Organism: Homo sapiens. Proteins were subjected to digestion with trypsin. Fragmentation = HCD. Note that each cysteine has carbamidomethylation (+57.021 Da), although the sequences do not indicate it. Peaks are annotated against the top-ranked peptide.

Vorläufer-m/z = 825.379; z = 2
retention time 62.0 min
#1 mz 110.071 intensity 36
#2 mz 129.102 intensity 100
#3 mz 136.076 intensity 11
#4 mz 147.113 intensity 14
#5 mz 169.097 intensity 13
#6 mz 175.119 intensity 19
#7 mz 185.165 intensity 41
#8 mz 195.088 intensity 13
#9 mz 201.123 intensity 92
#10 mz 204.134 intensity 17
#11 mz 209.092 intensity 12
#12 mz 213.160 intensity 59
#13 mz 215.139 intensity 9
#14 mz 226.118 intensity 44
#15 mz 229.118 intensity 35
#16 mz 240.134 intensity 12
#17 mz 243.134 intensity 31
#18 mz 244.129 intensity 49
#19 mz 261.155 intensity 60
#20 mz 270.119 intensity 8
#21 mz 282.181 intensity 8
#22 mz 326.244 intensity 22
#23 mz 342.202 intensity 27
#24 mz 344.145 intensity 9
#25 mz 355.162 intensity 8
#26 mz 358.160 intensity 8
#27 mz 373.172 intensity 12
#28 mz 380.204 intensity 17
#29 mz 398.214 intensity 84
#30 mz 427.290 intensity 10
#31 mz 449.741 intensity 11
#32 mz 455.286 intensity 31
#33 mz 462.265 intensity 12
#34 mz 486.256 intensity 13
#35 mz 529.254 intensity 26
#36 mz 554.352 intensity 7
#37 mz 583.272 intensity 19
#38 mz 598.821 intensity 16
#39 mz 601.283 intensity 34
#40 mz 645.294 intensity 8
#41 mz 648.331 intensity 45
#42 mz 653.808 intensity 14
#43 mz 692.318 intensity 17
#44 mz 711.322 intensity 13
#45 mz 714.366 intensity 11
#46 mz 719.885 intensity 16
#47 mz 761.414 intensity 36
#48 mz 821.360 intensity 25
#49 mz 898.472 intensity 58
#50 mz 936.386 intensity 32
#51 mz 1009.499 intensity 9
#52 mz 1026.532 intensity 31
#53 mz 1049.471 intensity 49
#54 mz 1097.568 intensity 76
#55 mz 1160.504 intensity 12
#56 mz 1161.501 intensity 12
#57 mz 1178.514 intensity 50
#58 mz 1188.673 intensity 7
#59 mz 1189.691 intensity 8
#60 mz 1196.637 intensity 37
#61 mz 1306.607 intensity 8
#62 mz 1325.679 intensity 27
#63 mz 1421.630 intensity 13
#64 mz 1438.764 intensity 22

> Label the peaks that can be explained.
y1+ +K (147.11), y2+ +G (204.13), y3+ +G (261.16), y4+ +H (398.21), y5+ +M (529.25), y6+ +Y (692.32), y7+ +E (821.36), y8+ +D (936.39), y9+ +L (1049.47), y10+ +E (1178.51), y11+ +K (1306.61), y11++ (653.81), y12+ +D (1421.63), y12++ (711.32), b2+ +DL (229.12), b3+ +D (344.15), b5+ +KE (601.28), b6+ +L (714.37), y1-H2O+ (129.10), y3-NH3+ (244.13), y4-H2O+ (380.20), y10-H2O+ (1160.50), y11-NH3++ (645.29), b5-H2O+ (583.27), a2+ (201.12), int HG (195.09), int EL-CO (215.14), int EL (243.13), int DKE-H2O (355.16), int ELD (358.16), int DKE (373.17), int LDKE (486.26), immonium H (110.07), immonium Y (136.08), y10-H2O+ isotope (1161.50)

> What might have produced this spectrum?
  DLDKELDEYMHGGK - near certain

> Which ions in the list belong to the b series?
b2, b3, b5 and b6.

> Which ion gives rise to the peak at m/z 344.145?
The ion at m/z 344.145 is b3+, corresponding to the first 3 residues (DLD), charge 1+.

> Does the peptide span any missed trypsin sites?
Yes: after K4 (1 in all).